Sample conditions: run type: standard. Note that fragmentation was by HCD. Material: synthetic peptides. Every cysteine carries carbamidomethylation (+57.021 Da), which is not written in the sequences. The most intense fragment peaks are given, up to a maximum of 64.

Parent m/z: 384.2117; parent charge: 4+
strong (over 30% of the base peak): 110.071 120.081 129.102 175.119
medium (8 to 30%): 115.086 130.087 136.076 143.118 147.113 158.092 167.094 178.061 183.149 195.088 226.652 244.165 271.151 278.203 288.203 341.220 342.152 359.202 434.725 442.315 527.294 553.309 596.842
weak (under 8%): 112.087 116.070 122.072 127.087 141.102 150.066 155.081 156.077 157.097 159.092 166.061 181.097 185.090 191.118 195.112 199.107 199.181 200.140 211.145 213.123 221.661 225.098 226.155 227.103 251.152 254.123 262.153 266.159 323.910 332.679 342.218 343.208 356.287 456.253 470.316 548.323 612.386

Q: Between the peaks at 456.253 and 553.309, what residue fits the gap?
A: It works out to 97.056, which fits proline (P) (residue mass 97.053).

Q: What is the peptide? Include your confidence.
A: FGHPSSVRIPPPSR
Reliability: very high, 99%

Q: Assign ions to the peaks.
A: 110.071: immonium H | 112.087: immonium R-NH3 | 120.081: immonium F | 157.097: int. PS-CO | 158.092: y1-NH3 | 167.094: int. GH-CO | 175.119: y1 | 183.149: int. IP-CO | 185.090: int. PS | 195.088: int. GH | 195.112: int. PP | 211.145: int. IP | 262.153: y2 | 342.152: b3 | 343.208: int. SVR | 359.202: y3 | 434.725: b8 2+ | 456.253: y4 | 527.294: int. PSSVR | 548.323: y10 2+ | 553.309: y5 | 596.842: y11 2+